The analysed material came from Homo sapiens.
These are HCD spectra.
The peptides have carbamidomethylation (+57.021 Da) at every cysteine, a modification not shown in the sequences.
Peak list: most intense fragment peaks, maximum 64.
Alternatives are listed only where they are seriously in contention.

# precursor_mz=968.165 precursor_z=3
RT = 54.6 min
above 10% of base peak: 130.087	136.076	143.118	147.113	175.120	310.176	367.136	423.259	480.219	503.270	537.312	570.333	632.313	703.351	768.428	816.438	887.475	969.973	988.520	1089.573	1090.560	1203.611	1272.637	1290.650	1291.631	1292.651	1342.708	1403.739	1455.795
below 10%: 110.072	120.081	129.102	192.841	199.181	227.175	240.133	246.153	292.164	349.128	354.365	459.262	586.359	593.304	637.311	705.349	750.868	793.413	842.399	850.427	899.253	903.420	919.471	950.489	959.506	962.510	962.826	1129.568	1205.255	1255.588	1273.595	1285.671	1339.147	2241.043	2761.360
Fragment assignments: y1 = 175.12, y2 = 246.15, y4 = 503.27, y5 = 632.31, y6 = 703.35, y7 = 816.44, y8 = 887.48, y9 = 988.52, y10 = 1089.57, y11 = 1203.61, y12 = 1290.65, y13 = 1403.74, b16^2 = 850.43, y11-H2O^2 = 593.30, y12-H2O = 1272.64, y12-NH3 = 1273.60, y12-NH3^2 = 637.31
Peptide: PGGDLAKVQRAVCM[+15.9949]LSNTTAIAEAWAR (0.90)
PTMs: oxidation on M14
Theoretical neutral mass: 2901.4589 Da
Matched intensity: 46%
Bonds covered: 12 of 26
Precursor neutral mass: 2901.473 Da
Residues the ladder does not order: P1-M14, A24-W25